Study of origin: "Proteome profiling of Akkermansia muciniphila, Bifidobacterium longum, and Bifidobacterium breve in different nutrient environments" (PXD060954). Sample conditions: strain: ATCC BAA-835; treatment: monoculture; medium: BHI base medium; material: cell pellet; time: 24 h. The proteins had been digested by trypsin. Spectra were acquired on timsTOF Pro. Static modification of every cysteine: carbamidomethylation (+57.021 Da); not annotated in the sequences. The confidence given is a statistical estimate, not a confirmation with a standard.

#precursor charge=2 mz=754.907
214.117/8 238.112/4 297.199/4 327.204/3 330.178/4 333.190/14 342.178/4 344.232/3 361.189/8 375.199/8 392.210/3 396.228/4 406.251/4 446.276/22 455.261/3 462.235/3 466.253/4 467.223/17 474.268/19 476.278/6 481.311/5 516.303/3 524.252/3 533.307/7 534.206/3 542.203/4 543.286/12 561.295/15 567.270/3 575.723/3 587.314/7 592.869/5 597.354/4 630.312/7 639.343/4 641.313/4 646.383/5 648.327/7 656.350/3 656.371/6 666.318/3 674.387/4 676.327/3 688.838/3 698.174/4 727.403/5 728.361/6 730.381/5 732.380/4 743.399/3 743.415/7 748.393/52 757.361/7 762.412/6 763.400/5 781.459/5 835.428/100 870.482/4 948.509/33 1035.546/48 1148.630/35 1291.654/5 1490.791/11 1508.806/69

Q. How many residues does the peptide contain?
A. 14 residues.

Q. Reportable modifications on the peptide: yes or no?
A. No.

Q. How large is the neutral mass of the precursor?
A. 1507.799 Da, the result of (m/z minus 1.00728) times 2.

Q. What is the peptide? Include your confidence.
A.
1. GVGFLSLSPAIYER (prob. 99%)

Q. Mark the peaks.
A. 214.117 is b3, 333.190 is a4, 361.189 is b4, 446.276 is a5, 466.253 is y8-NH3^2+, 467.223 is y3, 474.268 is b5, 533.307 is a6, 543.286 is b6-H2O, 561.295 is b6, 639.343 is y11-H2O^2+, 656.371 is b7-H2O, 674.387 is b7, 730.381 is y6-H2O, 743.415 is b8-H2O, 748.393 is y6, 835.428 is y7, 948.509 is y8, 1035.546 is y9, 1148.630 is y10, 1508.806 is precursor

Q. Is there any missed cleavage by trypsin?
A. None.